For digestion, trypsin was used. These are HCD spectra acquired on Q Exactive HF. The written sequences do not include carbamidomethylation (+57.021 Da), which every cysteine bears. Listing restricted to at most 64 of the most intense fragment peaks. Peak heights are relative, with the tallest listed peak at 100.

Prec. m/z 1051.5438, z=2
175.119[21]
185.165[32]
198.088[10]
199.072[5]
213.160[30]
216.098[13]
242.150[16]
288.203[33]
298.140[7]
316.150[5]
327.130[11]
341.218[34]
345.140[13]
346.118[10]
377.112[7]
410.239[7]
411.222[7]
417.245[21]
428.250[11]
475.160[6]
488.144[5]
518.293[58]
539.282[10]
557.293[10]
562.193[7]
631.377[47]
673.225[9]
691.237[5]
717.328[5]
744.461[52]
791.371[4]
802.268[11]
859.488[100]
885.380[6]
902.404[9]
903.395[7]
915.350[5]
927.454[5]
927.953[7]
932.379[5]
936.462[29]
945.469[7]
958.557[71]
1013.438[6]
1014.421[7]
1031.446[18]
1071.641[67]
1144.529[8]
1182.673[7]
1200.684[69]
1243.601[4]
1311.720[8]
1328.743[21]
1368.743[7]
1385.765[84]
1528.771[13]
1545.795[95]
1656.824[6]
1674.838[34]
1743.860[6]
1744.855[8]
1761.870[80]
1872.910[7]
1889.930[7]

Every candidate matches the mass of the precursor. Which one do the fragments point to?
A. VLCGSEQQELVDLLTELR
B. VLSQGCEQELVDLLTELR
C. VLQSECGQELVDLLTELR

Result: C, VLQSECGQELVDLLTELR.

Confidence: 0.99
Fragment matches: 859.49 -> y7, 1545.80 -> y13, 1385.77 -> y12, 1761.87 -> y15, 958.56 -> y8, 1200.68 -> y10, 1071.64 -> y9, 518.29 -> y4, 744.46 -> y6, 631.38 -> y5, 341.22 -> b3, 1674.84 -> y14, 288.20 -> y2, 185.17 -> a2, 213.16 -> b2, 936.46 -> y16-18(2+), 175.12 -> y1, 1328.74 -> y11, 417.25 -> y3, 1031.45 -> b9, 242.15 -> internal LQ, 216.10 -> internal QS, 1528.77 -> y13-17, 345.14 -> internal QSE, 327.13 -> internal QSE-18, 428.25 -> b4, 346.12 -> internal CGQ, 198.09 -> internal QS-18, 557.29 -> b5, 539.28 -> b5-18, 902.40 -> b8, 1311.72 -> y11-17, 1144.53 -> b10, 1744.86 -> y15-17, 1368.74 -> y12-17, 410.24 -> b4-18, 411.22 -> b4-17, 945.47 -> y16(2+), 1889.93 -> y16, 377.11 -> internal SEC, 1014.42 -> b9-17, 1182.67 -> y10-18, 1872.91 -> y16-17, 1743.86 -> y15-18, 475.16 -> internal ECGQ, 885.38 -> b8-17, 1656.82 -> y14-18, 1013.44 -> b9-18, 717.33 -> b6, 1243.60 -> b11